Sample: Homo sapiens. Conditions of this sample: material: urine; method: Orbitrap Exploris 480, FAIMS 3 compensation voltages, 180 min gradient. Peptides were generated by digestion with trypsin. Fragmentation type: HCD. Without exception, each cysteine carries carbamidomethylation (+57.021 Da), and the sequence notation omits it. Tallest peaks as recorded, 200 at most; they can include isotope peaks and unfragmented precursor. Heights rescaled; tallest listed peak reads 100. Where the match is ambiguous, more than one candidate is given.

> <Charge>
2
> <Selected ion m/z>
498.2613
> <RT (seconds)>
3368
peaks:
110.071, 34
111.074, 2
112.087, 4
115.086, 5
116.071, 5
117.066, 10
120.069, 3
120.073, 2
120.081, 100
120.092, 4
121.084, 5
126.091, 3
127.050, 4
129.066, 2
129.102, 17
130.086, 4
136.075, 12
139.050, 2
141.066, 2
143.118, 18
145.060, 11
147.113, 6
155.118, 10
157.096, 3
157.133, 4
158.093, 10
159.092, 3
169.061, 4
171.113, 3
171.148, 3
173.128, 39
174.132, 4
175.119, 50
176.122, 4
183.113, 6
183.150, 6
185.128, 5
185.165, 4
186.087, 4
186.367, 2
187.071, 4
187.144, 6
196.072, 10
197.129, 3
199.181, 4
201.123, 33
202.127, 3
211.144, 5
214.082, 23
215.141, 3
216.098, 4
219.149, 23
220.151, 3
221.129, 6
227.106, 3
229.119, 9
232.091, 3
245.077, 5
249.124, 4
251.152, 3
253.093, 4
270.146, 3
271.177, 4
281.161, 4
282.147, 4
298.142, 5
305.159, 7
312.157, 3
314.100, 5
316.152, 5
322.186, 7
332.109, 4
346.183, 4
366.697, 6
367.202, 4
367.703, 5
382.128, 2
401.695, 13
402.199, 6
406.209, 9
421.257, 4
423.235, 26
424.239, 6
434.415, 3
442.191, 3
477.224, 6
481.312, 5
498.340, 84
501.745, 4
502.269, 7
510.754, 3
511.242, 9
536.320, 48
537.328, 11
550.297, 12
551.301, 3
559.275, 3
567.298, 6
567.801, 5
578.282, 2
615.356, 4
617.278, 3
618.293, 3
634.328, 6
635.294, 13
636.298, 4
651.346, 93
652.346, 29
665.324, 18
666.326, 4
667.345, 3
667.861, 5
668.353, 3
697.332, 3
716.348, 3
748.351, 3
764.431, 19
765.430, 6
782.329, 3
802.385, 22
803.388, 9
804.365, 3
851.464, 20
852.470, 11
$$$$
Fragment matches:
mz,ion
175.119,y1 +R
322.186,y2 +F
423.235,y3 +T
536.320,y4 +I
651.346,y5 +D
764.431,y6 +L
851.464,y7 +S
145.060,b2 +GS
232.091,b3 +S
158.093,y1-NH3
305.159,y2-NH3
406.209,y3-NH3
634.328,y5-NH3
127.050,b2-H2O
214.082,b3-H2O
442.191,b5-H2O
117.066,a2
173.128,SL-CO internal
183.113,SL-H2O internal
187.144,IT-CO internal
197.129,IT-H2O internal
201.123,SL internal
215.141,IT internal
221.129,TF-CO internal
229.119,LD internal
249.124,TF internal
298.142,SLD-H2O internal
316.152,SLD internal
112.087,imm R-NH3
120.081,imm F
121.084,imm F isotope
174.132,SL-CO internal isotope
176.122,y1 isotope
202.127,SL internal isotope
424.239,y3 isotope
537.328,y4 isotope
652.346,y5 isotope
765.430,y6 isotope
852.470,y7 isotope
Rank 1: GSSLDITFR - confident, 99%
Chemical formula: C43H70N12O15; Bonds covered: 7 of 8; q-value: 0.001; Protein match: Mannan-binding lectin serine protease 2 (MASP2, O00187); Position in protein: 110-118; Organism: Homo sapiens; Neutral mass: 994.508 Da; Specificity: one end was not made by the enzyme; Order not fixed by the main ion series: G1-S2